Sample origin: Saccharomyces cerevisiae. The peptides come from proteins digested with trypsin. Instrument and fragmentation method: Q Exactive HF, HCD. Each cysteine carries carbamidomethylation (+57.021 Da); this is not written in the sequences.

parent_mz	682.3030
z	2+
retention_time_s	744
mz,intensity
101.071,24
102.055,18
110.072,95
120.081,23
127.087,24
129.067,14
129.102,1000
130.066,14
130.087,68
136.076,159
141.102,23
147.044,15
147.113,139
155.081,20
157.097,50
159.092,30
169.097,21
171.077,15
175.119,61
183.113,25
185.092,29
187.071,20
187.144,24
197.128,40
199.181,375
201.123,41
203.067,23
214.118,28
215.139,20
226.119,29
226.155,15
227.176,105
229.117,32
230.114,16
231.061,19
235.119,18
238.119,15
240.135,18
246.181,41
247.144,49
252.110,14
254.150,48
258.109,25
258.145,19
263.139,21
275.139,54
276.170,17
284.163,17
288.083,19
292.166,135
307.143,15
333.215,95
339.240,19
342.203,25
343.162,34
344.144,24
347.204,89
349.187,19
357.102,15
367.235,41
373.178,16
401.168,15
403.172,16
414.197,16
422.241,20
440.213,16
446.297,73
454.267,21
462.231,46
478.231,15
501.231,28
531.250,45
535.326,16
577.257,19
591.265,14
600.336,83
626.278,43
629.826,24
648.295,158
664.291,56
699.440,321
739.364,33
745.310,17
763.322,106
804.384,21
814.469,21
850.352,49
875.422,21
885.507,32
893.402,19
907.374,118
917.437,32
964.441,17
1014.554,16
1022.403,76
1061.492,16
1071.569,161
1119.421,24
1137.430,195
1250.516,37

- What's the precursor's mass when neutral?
  1362.591 Da; that is (m/z − 1.00728) times 2.

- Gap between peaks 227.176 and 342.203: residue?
  The gap comes to 115.027. The residue that fits is aspartate (D), residue mass 115.027.

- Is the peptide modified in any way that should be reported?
  Reportable modification: yes; deamidation on N7.

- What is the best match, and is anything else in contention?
  1. ILDDGSN(deam)GEDATR: 0.99

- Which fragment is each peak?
  102.055 E immonium; 175.119 y1; 199.181 a2; 227.176 b2; 276.170 y2; 288.083 internal DDG; 342.203 b3; 344.144 internal LDD; 347.204 y3; 401.168 internal LDDG; 462.231 y4; 648.295 y6; 745.310 y7-H2O; 763.322 y7; 850.352 y8; 907.374 y9; 1022.403 y10; 1119.421 y11-H2O; 1137.430 y11; 1250.516 y12

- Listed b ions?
  b2 and b3.

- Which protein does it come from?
  Essential nuclear protein 1 (ENP1, P38333), residues 399 to 411.